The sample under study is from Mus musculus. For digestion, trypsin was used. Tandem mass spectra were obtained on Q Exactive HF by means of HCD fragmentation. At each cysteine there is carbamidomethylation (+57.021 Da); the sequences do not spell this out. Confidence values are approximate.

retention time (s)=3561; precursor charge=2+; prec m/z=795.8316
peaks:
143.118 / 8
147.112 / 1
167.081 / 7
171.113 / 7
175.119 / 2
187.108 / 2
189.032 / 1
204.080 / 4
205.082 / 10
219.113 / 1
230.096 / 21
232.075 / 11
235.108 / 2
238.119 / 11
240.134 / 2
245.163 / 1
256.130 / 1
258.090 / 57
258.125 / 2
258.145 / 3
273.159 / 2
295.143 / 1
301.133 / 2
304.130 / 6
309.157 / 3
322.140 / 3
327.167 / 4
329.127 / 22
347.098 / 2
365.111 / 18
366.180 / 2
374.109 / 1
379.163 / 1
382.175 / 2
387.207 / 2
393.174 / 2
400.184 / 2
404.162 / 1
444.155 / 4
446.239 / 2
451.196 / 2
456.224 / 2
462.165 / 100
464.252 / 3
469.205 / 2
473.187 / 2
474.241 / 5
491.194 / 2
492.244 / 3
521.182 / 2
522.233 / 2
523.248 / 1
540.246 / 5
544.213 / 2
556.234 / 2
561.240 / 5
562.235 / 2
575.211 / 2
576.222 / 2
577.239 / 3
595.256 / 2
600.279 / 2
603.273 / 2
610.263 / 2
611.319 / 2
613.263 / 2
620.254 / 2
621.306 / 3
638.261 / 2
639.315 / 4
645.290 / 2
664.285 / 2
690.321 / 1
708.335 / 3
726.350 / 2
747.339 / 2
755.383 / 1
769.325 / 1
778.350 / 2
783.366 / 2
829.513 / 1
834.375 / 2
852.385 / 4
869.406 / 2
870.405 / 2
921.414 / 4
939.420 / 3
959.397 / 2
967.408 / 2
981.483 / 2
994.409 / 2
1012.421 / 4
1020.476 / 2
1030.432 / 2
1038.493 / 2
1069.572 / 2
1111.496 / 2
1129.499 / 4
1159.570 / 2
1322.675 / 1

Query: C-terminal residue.
Aspartate (D).

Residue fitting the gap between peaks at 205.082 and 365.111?
Here the gap is 160.029, a match for cysteine (C) with carbamidomethylation with its residue mass of 160.031.

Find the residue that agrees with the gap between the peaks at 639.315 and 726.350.
Peak-to-peak difference 87.035; matches serine (S), residue mass 87.032.

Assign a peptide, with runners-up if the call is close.
AVSSFFSGSCVPCAD
Est. probability: 99%

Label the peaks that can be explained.
462.165 is y4; 258.090 is int PC; 329.127 is int PCA; 230.096 is int PC-CO; 365.111 is y3; 232.075 is int CA; 205.082 is y2; 143.118 is a2; 171.113 is b2; 304.130 is int SSF-H2O; 561.240 is y5; 852.385 is b9-H2O; 1012.421 is b10-H2O; 639.315 is b6; 327.167 is b4-H2O; 204.080 is int CA-CO; 444.155 is y4-H2O; 1129.499 is b11; 492.244 is b5; 464.252 is a5; 708.335 is b7-H2O; 322.140 is int SSF; 621.306 is b6-H2O; 258.145 is b3; 870.405 is b9; 726.350 is b7; 235.108 is int SF; 783.366 is b8; 347.098 is y3-H2O; 240.134 is b3-H2O; 1030.432 is b10; 382.175 is int SFF; 611.319 is a6; 469.205 is int SSFF; 1111.496 is b11-H2O; 187.108 is int VS; 404.162 is int GSCV; 379.163 is int FSGS; 295.143 is int FF

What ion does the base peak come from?
The identity of the m/z 462.165 peak is y4: the last 4 residues (PCAD), charge 1+.

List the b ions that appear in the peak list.
b2, b3, b5, b6, b7, b8, b9, b10 and b11.

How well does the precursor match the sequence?
From the calculated m/z, 795.8318, an error of -0.2 ppm follows.